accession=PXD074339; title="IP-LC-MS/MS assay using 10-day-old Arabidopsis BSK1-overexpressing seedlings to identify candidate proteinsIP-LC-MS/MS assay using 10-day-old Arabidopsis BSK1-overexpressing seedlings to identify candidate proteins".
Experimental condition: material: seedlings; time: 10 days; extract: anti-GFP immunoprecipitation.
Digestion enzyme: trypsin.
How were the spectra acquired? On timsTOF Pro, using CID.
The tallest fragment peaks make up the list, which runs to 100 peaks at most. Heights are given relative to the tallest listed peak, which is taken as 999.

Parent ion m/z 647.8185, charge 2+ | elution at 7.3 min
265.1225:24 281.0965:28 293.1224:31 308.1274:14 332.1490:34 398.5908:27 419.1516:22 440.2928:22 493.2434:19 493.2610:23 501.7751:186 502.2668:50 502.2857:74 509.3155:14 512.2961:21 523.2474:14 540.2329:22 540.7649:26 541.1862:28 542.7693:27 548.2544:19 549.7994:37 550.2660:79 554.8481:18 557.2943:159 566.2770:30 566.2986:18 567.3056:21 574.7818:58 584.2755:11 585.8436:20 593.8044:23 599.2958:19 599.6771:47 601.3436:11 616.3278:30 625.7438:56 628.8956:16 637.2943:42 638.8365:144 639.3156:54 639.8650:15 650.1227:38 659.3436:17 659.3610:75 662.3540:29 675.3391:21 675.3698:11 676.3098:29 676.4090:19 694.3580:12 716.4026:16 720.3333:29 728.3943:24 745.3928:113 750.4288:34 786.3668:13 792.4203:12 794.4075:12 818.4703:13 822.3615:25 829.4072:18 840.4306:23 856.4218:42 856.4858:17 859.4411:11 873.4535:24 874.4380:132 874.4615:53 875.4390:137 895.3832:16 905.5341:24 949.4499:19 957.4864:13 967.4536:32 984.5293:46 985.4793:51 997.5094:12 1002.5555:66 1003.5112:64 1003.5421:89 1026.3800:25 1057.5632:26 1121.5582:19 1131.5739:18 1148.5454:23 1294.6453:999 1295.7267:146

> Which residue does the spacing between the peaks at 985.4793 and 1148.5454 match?
A difference of 163.0661 is observed; it matches tyrosine (Y), residue mass 163.0633.

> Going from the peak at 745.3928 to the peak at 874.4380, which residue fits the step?
Between the peaks lies a gap of 129.0452, matching glutamate (E), for which the residue mass is 129.0426.

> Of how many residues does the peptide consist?
10 residues.

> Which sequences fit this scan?
YEKESGKYYK
P(correct): 0.99
Other candidates: -

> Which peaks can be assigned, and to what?
prec+ 1294.6453 | y8++ 501.7751 | y9-H2O++ 557.2943 | y7+ M+1 875.4390 | y7+ 874.4380 | y6+ 745.3928 | b4+ 550.2660 | b9++ 574.7818 | prec-NH3++ 639.3156 | b8+ 985.4793 | y8-H2O+ 984.5293 | b5+ 637.2943 | b6-H2O+ 676.3098 | a2+ 265.1225 | y8-NH3++ 493.2610 | b9+ 1148.5454 | b8++ 493.2434 | y9++ 566.2986 | y9+ 1131.5739 | a8+ 957.4864 | y4+ 601.3436

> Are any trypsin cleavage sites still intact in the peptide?
2 found, after K3 and K7.

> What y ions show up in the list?
y4, y6, y7, y8 and y9.